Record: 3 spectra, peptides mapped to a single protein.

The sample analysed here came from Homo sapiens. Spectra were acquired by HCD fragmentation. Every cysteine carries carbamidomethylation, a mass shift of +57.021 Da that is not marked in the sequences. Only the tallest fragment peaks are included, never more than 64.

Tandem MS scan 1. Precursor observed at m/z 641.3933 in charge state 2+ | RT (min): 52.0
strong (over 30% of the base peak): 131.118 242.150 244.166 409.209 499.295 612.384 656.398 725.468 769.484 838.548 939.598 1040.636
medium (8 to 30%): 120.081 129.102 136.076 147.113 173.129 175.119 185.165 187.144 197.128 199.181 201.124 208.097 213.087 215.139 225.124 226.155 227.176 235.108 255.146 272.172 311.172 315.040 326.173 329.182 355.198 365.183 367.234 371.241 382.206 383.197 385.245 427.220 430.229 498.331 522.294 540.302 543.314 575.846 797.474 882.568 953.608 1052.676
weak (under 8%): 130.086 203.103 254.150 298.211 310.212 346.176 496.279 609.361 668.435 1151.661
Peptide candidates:
1. LQSALLILGEPK, probability 0.99
Identified fragments:
y10+: 1040.636
y2+: 244.166
b2+: 242.150
y7+: 769.484
y6+: 656.398
y5+: 543.314
b2-NH3+: 225.124
y4+: 430.229
y7++: 385.245
y3-H2O+: 355.198
y9+: 953.608
y8+: 882.568
b4-NH3+: 383.197
y11-H2O++: 575.846
b3+: 329.182
y1-H2O+: 129.102
y1+: 147.113
b3-H2O+: 311.172
y2-H2O+: 226.155
b4-H2O+: 382.206
b6-NH3+: 609.361
y11-NH3+: 1151.661
y1-NH3+: 130.086
internal-ALL: 298.211
b5-NH3+: 496.279
Probable co-eluting peptide: ETLTLLIQVPR, charge 2, m/z 641.89; its peaks: y1+ 175.119, y2+ 272.172, y3+ 371.241, y5+ 612.384, y6+ 725.468, y7+ 838.548, y8+ 939.598

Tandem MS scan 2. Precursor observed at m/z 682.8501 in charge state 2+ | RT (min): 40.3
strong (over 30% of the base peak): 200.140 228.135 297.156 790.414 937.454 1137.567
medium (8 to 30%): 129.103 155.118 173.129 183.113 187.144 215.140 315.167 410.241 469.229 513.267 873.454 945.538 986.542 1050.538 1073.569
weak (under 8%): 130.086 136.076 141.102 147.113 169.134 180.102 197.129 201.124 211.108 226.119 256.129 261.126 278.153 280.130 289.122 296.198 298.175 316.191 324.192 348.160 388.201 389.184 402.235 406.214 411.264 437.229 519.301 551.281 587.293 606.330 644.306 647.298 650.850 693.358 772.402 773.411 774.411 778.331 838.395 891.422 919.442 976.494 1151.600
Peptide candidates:
1. NISIM(+15.99)PSSLQMK, probability 0.99
Identified fragments:
y7+: 790.414
a2+: 200.140
y8+: 937.454
b3-H2O+: 297.156
b2+: 228.135
y10+: 1137.567
y8-CH4SO+: 873.454
y10-CH4SO+: 1073.569
y8++: 469.229
b4-H2O+: 410.241
internal-IS-CO: 173.129
internal-IS-H2O: 183.113
y9+: 1050.538
b3+: 315.167
y9-CH4SO+: 986.542
internal-PSSLQ: 513.267
y1-H2O+: 129.103
internal-IS: 201.124
internal-SIM(+15.99): 348.160
y3+: 406.214
y6+: 693.358
y5+: 606.330
y2+: 278.153
b2-NH3+: 211.108
y1+: 147.113
internal-PSSLQM: 644.306
y2-NH3+: 261.126
y8-CH4SO++: 437.229
parent-CH4SO++: 650.850
y4+: 519.301
y3-NH3+: 389.184
y8-H2O+: 919.442
y3-H2O+: 388.201
y7-H2O+: 772.402
y1-NH3+: 130.086

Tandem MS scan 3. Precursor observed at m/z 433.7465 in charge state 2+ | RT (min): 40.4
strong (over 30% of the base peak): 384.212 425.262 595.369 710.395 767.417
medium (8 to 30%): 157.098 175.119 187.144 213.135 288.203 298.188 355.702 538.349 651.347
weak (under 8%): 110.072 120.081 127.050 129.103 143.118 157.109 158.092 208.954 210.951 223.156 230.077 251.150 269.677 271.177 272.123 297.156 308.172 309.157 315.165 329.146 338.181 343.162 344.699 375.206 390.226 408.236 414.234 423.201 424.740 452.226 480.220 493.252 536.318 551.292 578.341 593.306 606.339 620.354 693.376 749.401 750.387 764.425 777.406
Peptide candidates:
1. VGDGLHLR, probability 0.99
Identified fragments:
y7+: 767.417
y5+: 595.369
y3+: 425.262
y6+: 710.395
y7++: 384.212
y1+: 175.119
y5++: 298.188
y2+: 288.203
b2+: 157.098
y6++: 355.702
y4+: 538.349
y7-H2O++: 375.206
imm H: 110.072
y7-NH3+: 750.387
a2+: 129.103
internal-LH: 251.150
y3-NH3+: 408.236
y7-H2O+: 749.401
b3+: 272.123
parent-H2O++: 424.740
internal-GLH: 308.172
internal-GDG: 230.077
y4++: 269.677
y1-NH3+: 158.092
internal-LH-CO: 223.156
y5-NH3+: 578.341
b4+: 329.146
y2-NH3+: 271.177
y1-H2O+: 157.109
internal-DGLH: 423.201
internal-GDGL: 343.162

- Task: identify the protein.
  E3 ubiquitin-protein ligase E3D (UBE3D, Q7Z6J8).

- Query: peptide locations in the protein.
  LQSALLILGEPK (18-29), NISIMPSSLQMK (36-47), VGDGLHLR (75-82).

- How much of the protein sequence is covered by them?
  Sequence coverage is 8% (32 of 389 residues).